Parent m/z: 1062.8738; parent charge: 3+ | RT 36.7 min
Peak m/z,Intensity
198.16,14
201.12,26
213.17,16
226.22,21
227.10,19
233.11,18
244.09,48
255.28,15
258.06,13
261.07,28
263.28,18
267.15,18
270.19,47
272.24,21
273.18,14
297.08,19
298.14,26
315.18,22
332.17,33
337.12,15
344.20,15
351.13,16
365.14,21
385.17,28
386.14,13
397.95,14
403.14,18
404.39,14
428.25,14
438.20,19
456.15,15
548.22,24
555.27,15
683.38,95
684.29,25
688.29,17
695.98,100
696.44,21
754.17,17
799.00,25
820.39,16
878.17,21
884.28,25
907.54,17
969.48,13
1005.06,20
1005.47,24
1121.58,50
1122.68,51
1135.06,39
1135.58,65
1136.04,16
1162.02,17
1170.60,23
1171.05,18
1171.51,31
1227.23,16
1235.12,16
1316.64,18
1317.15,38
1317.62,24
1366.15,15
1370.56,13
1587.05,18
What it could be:
1. ADGVLVYEAPYAPGMFDLRPVIEPQWPR (90%)
PTMs: none
Theoretical neutral mass: 3185.6008 Da
Share of listed intensity explained: 45%
Protein: Uncharacterized protein (CHLRE_09g405701v5, A0A2K3DF94)
Residues: 615-642
Species: Chlamydomonas reinhardtii
Precursor neutral mass: 3185.600 Da
Residues the ladder does not order: A1-G3, V4-L5, P10-Y11, P13-D17, L18-R19, P20-E23, P24-W26, P27-R28
Marked peaks: b3-H2O+ (226.22); b3+ (244.09); y2+ (272.24); a4+ (315.18); a5+ (428.25); b5-H2O+ (438.20); b5+ (456.15); b6+ (555.27); y5+ (683.38); y5+ isotope (684.29); y11++ (695.98); y22+++ (878.17); y7-H2O+ (907.54); y16++ (969.48); y17++ (1005.47); y9+ (1121.58); b21-H2O++ (1122.68); y19++ (1135.06); y20++ (1170.60); y21++ (1235.12); y22++ (1317.15); y23++ (1366.15)

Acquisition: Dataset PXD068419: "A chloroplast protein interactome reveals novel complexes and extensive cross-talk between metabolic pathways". Species of origin: Chlamydomonas reinhardtii. Sample details: material: cells; genotype: expressing Venus-3xFLAG-tagged chloroplast protein; treatment: anti-FLAG affinity purification; medium: TP medium, air bubbling, 150 umol photons m-2 s-1 light; extract: FLAG pull-down eluate, in-gel tryptic digest. The proteins had been digested by trypsin. Acquisition was done on Orbitrap Fusion Lumos. Low-resolution MS/MS; allow 0.5 m/z on fragment masses.